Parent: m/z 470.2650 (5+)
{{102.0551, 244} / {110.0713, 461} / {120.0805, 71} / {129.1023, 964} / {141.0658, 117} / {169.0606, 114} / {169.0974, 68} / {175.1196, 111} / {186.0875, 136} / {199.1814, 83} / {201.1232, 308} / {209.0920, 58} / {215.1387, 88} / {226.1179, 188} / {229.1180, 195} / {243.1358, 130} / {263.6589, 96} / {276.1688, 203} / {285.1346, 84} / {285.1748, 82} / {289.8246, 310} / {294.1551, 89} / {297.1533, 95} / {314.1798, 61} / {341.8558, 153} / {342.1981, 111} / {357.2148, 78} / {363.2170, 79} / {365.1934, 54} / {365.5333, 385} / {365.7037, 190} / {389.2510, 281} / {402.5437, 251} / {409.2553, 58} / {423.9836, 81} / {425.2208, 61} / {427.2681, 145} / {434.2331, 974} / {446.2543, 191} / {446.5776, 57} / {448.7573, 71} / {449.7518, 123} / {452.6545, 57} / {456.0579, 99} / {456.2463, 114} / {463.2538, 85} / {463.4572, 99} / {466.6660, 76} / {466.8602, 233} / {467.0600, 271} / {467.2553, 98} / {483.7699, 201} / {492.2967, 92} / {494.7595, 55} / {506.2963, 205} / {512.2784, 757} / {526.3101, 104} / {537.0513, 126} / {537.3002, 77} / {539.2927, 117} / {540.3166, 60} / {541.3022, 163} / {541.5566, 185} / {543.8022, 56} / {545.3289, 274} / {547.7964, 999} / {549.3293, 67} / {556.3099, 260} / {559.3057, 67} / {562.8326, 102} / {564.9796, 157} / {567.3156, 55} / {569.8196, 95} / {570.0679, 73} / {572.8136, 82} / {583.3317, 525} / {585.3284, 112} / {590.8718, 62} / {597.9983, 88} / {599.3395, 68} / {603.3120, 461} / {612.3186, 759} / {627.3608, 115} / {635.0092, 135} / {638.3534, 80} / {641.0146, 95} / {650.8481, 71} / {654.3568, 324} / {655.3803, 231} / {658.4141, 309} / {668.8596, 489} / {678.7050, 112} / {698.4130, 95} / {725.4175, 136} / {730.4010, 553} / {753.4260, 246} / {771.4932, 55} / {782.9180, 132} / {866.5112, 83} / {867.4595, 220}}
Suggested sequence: ANKIEVKDLLEAGVHFGHLTR - 99%
Molecular formula: C105H171N31O30
Theoretical neutral mass: 2346.2808 Da
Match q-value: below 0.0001
Protein match: Small ribosomal subunit protein uS2 (rpsB, F0RC28)
Organism: Cellulophaga lytica
What each peak is: 102.0551 [E immonium]; 110.0713 [H immonium]; 120.0805 [F immonium]; 169.0606 [b2-NH3]; 175.1196 [y1]; 186.0875 [b2]; 201.1232 [int(EV-CO)]; 215.1387 [int(LT)]; 229.1180 [int(EV)]; 243.1358 [int(IE)]; 263.6589 [y4 2+]; 276.1688 [y2]; 285.1346 [int(HF)]; 289.8246 [y7 3+]; 294.1551 [int(GVH)]; 297.1533 [b3-NH3]; 314.1798 [b3]; 341.8558 [y9 3+]; 357.2148 [int(EVK)]; 365.1934 [int(AGVH)]; 365.5333 [y10 3+]; 365.7037 [y6 2+]; 389.2510 [y3]; 409.2553 [b4-H2O]; 427.2681 [b4]; 434.2331 [y7 2+]; 449.7518 [b8 2+]; 456.0579 [y20 5+]; 466.6660 [precursor-H2O 5+]; 466.8602 [precursor-NH3 5+]; 467.0600 [precursor-NH3 5+ 13C]; 483.7699 [y8 2+]; 506.2963 [b9 2+]; 512.2784 [y9 2+]; 526.3101 [y4]; 547.7964 [y10 2+]; 556.3099 [b5]; 562.8326 [b10 2+]; 564.9796 [y15 3+]; 583.3317 [y5]; 597.9983 [y16 3+]; 603.3120 [y11-H2O 2+]; 612.3186 [y11 2+]; 627.3608 [b11 2+]; 638.3534 [b6-NH3]; 641.0146 [y17 3+]; 655.3803 [b6]; 668.8596 [y12 2+]; 678.7050 [y18 3+]; 730.4010 [y6]; 782.9180 [y14 2+]; 867.4595 [y7]

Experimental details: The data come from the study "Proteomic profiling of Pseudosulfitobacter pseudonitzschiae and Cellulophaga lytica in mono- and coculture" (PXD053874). The study covers Cellulophaga lytica and Pseudosulfitobacter pseudonitzschiae. Recorded for this sample: material: cells from agar colonies; medium: RMAR agar (1.2% agar). Protease used: trypsin. Tandem mass spectra were obtained on Orbitrap Exploris 480 by means of HCD fragmentation.